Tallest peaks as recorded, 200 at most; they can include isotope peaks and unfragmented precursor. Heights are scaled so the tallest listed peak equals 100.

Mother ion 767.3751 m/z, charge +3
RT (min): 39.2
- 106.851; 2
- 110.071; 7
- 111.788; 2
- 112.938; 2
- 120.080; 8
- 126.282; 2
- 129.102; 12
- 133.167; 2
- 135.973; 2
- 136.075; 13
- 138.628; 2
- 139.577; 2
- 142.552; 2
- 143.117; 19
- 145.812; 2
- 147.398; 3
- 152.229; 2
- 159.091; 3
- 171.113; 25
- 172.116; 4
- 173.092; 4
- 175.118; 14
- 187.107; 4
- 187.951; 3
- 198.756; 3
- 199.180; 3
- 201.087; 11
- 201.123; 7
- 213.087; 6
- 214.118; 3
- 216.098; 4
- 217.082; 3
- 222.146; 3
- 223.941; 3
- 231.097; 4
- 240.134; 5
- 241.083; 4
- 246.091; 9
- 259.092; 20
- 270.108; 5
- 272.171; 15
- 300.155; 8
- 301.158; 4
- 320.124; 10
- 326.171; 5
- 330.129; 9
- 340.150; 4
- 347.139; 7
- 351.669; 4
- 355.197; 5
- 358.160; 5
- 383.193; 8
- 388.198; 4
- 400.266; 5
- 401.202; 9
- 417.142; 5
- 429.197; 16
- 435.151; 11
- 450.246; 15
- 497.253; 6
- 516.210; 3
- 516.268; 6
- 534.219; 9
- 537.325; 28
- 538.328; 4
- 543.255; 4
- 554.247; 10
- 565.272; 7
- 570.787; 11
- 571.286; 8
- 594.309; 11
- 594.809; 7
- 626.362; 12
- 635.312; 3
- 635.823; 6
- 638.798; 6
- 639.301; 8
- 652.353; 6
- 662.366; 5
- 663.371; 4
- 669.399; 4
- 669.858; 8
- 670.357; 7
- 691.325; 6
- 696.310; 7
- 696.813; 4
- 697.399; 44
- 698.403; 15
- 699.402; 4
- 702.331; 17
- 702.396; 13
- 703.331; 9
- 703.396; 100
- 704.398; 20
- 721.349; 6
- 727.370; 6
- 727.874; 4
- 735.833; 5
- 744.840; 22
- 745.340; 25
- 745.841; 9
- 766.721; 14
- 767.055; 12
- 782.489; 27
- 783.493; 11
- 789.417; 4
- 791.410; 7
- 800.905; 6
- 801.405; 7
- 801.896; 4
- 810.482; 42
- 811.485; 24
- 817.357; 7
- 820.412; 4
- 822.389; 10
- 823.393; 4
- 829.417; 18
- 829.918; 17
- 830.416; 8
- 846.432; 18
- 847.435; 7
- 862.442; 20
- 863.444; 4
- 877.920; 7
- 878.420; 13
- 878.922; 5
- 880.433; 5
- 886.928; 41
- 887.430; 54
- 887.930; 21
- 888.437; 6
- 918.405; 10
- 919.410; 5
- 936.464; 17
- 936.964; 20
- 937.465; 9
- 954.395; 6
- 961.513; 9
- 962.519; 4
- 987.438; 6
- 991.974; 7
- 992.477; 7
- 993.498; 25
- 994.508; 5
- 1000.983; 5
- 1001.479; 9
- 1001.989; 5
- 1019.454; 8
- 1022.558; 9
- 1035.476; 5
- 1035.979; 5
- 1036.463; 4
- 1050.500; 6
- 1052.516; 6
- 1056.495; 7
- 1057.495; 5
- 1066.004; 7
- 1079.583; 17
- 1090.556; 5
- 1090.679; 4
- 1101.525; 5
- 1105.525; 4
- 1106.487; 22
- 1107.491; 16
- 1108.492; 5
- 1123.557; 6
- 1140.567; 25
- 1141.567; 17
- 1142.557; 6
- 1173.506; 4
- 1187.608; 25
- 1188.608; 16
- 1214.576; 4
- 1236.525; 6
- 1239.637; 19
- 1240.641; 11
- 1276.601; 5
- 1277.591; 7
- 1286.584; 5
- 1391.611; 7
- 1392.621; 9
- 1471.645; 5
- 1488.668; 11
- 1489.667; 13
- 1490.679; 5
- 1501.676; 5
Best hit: VAEEVDGFDVVFFGHDHKPR - 99%
Modified residues: none
Elemental formula: C105H150N28O31
Theoretical neutral mass: 2299.1022 Da
Precursor mass error: +0.6 ppm
Intensity explained: 38%
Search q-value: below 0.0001
Order not fixed by the main ion series: V1-A2
Marked peaks:
175.118,y1
272.171,y2
400.266,y3
537.325,y4
652.353,y5
789.417,y6
846.432,y7
993.498,y8
497.253,y8++
1140.567,y9
570.787,y9++
1239.637,y10
669.858,y11++
727.370,y12++
800.905,y13++
829.417,y14++
886.928,y15++
936.464,y16++
1000.983,y17++
171.113,b2
300.155,b3
429.197,b4
820.412,y14-H2O++
877.920,y15-H2O++
878.420,y15-NH3++
991.974,y17-H2O++
1056.495,y18-H2O++
143.117,a2
401.202,a4
320.124,DGF internal
330.129,AEE internal
340.150,EEV-H2O internal
358.160,EEV internal
435.151,DGFD internal
110.071,imm. H
120.080,imm. F
172.116,b2 isotope
538.328,y4 isotope
571.286,y9++ isotope
670.357,y11++ isotope
727.874,y12++ isotope
801.405,y13++ isotope
829.918,y14++ isotope
830.416,y14++ 2nd isotope
847.435,y7 isotope
878.922,y15-NH3++ isotope
887.430,y15++ isotope
887.930,y15++ 2nd isotope
888.437,y15++ 3rd isotope
936.964,y16++ isotope
937.465,y16++ 2nd isotope
992.477,y17-H2O++ isotope
994.508,y8 isotope
1001.479,y17++ isotope
1001.989,y17++ 2nd isotope
1141.567,y9 isotope
1240.641,y10 isotope
Looks chimeric with: MNTPEVAEGSMVLR, charge 2, m/z 767.37; its peaks: b2 246.091, b3 347.139, y6 662.366, y7 791.410, y8 862.442, y9 961.513, y10 1090.556, y11 1187.608

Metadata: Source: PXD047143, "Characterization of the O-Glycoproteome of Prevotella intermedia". Taxonomy: Prevotella intermedia ATCC 25611 = DSM 20706. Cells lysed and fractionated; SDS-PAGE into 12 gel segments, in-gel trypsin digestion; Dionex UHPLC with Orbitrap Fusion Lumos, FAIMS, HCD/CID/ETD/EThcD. Sample details: strain: ATCC 25611. Proteolysis: trypsin. Instrument of acquisition: Orbitrap Fusion Lumos.